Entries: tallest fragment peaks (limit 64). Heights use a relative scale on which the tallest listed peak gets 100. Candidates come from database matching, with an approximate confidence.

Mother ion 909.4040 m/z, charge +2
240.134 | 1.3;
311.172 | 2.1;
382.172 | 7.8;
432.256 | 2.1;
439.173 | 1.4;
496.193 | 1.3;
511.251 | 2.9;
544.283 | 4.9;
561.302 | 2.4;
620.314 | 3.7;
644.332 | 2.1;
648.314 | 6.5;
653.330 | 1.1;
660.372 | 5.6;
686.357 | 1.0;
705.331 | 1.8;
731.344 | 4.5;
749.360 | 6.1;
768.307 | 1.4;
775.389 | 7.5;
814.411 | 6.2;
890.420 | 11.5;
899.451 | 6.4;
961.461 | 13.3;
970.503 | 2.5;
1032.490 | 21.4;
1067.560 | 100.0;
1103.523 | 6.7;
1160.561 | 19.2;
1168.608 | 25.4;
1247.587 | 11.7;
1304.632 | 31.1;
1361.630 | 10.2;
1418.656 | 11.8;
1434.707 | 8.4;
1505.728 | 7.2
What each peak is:
1304.632,y14
1032.490,y10
1160.561,y12
961.461,y9
1418.656,y16
1247.587,y13
890.420,y8
1361.630,y15
775.389,y7
1103.523,y11
660.372,y6
544.283,y5-NH3
561.302,y5
432.256,y4
439.173,b8-H2O
768.307,b13-H2O
496.193,b9-H2O
Possible peptides:
- GGGGGGGGGGSGAAADDVESAVR: 99%
Intensity explained: 45%
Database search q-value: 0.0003
Protein match: t-SNARE coiled-coil homology domain-containing protein (CHLRE_01g010700v5, A0A2K3E5E3)
Protein's organism: Chlamydomonas reinhardtii

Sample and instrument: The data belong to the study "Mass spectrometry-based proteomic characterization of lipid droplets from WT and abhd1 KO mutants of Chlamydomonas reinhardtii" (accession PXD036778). The sample comes from Chlamydomonas reinhardtii. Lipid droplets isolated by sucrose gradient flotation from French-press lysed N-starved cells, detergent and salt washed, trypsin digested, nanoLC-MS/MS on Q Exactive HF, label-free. Proteins were subjected to digestion with trypsin. Instrument = Q Exactive HF.